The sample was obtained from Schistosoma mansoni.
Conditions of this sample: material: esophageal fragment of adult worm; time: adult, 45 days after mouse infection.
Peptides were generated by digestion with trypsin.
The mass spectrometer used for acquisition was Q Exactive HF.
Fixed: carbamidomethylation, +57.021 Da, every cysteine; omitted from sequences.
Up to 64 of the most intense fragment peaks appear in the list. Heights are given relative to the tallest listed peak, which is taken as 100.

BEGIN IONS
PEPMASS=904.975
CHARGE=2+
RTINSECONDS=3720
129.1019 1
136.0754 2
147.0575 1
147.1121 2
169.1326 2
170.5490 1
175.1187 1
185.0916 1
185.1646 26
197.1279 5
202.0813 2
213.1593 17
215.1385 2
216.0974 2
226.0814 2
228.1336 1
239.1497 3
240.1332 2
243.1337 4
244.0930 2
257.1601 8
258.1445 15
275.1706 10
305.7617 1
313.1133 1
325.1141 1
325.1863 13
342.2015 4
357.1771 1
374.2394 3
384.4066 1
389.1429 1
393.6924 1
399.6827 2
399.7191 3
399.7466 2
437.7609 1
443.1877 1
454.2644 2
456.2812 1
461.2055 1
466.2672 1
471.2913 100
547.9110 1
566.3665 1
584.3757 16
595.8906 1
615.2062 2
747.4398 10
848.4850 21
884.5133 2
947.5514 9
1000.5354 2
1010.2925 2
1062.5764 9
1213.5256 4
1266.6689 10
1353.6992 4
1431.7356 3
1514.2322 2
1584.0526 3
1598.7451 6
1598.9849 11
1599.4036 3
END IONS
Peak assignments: y1 +K = 147.1121; y2 +Q = 275.1706; y3 +V = 374.2394; y4 +P = 471.2913; y5 +L = 584.3757; y6 +Y = 747.4398; y7 +T = 848.4850; y8 +V = 947.5514; y9 +D = 1062.5764; y11 +GF = 1266.6689; y12 +S = 1353.6992; b2 +VL = 213.1593; b3 +E = 342.2015; y1-H2O = 129.1019; y2-H2O = 257.1601; y2-NH3 = 258.1445; y4-NH3 = 454.2644; a2 = 185.1646; int. PV-CO = 169.1326; int. PV = 197.1279; int. NS = 202.0813; int. LE-CO = 215.1385; int. EN-CO = 216.0974; int. EN-H2O = 226.0814; int. VQ = 228.1336; int. LE = 243.1337; int. EN = 244.0930; int. PVQ = 325.1863; int. LEN = 357.1771; immonium Y = 136.0754
Hits:
* VLENSGFDVTYLPVQK - secure, 99%
Modifications: none
Bond coverage: 13 of 15
Taxon: Schistosoma mansoni